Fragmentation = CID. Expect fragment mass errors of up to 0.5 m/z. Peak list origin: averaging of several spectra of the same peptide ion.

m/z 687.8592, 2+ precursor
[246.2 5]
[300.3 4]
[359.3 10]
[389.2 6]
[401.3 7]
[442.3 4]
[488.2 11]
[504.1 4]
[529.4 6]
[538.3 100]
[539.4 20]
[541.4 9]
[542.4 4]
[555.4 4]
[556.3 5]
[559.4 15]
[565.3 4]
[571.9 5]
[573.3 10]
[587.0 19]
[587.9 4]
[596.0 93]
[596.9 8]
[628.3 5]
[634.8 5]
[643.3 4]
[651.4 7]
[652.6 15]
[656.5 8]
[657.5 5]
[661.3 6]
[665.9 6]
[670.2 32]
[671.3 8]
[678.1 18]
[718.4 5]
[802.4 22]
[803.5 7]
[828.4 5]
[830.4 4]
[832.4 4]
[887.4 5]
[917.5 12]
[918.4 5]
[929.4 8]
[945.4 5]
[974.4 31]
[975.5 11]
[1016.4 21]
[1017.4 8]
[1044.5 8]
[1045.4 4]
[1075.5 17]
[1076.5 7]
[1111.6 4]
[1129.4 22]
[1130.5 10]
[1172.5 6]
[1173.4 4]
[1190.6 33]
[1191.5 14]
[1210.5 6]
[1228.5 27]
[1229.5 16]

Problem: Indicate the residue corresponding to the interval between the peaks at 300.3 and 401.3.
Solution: The gap amounts to 101.0; the matching residue is threonine (T) at residue mass 101.0.

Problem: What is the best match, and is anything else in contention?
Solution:
  AIDTGDDKAELVK	99%

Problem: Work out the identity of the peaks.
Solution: 246.2 -> y2 | 300.3 -> b3 | 359.3 -> y3 | 401.3 -> b4 | 488.2 -> y4 | 538.3 -> y10++ | 541.4 -> y5-H2O | 559.4 -> y5 | 573.3 -> b6 | 587.0 -> y11-H2O++ | 596.0 -> y11++ | 652.6 -> y12++ | 670.2 -> b7-H2O | 671.3 -> b7-H2O isotope | 802.4 -> y7 | 803.5 -> y7 isotope | 887.4 -> b9 | 917.5 -> y8 | 918.4 -> y8 isotope | 974.4 -> y9 | 975.5 -> y9 isotope | 1016.4 -> b10 | 1017.4 -> b10 isotope | 1075.5 -> y10 | 1076.5 -> y10 isotope | 1111.6 -> b11-H2O | 1129.4 -> b11 | 1130.5 -> b11 isotope | 1172.5 -> y11-H2O | 1173.4 -> y11-H2O isotope | 1190.6 -> y11 | 1191.5 -> y11 isotope | 1210.5 -> b12-H2O | 1228.5 -> b12 | 1229.5 -> b12 isotope

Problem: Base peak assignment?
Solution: The identity of the m/z 538.3 peak is y10++: the last 10 residues (TGDDKAELVK), charge 2+.

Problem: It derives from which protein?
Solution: Alcohol dehydrogenase (adh1, P00332), residues 202 to 214.

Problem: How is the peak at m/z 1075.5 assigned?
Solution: That's y10 at m/z 1075.5, in other words the last 10 residues (TGDDKAELVK), charge 1+.